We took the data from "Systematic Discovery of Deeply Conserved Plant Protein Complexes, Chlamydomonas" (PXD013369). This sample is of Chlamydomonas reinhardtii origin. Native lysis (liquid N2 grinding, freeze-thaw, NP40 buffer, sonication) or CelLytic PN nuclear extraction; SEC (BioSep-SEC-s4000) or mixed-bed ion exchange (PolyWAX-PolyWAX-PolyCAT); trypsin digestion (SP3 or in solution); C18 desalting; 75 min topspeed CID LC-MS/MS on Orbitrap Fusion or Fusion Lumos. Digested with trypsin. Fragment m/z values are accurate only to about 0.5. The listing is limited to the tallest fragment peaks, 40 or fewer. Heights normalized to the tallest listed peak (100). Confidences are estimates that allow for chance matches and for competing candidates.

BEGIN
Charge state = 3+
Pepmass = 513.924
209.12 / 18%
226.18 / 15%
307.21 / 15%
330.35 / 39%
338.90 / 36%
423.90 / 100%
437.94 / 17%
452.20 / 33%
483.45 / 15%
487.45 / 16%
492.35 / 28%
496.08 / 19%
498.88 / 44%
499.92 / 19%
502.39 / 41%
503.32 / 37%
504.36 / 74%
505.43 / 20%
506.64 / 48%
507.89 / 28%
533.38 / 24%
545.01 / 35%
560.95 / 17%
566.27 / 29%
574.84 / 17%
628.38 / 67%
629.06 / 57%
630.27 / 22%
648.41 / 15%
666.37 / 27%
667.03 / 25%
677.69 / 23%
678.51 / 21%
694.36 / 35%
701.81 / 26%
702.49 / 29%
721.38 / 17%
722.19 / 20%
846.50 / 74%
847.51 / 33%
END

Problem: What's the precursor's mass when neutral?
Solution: 1538.750 Da, i.e. (m/z − 1.00728) × 3.

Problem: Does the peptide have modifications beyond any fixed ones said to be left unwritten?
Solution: Yes. To be listed: carbamidomethylation on C12.

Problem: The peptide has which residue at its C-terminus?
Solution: Lysine, K.

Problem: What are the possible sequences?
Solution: HANENKPTDIIC(+57.02)K
ID confidence: 0.99

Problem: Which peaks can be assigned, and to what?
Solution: 209.12 = b2; 307.21 = y2; 423.90 = y7++; 437.94 = b8-H2O++; 452.20 = b4; 504.36 = b9++; 533.38 = y4; 545.01 = y9++; 560.95 = b10++; 566.27 = b5; 648.41 = y5; 666.37 = y11++; 694.36 = b6; 701.81 = y12++; 846.50 = y7; 847.51 = y7 M+1

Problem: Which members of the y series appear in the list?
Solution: y2, y4, y5, y7, y9, y11 and y12.

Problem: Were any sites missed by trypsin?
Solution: None present.

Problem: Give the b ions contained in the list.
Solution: b2, b4, b5, b6, b9 and b10.

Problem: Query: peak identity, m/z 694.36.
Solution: That peak, m/z 694.36, is b6: the first 6 residues (HANENK), charge 1+.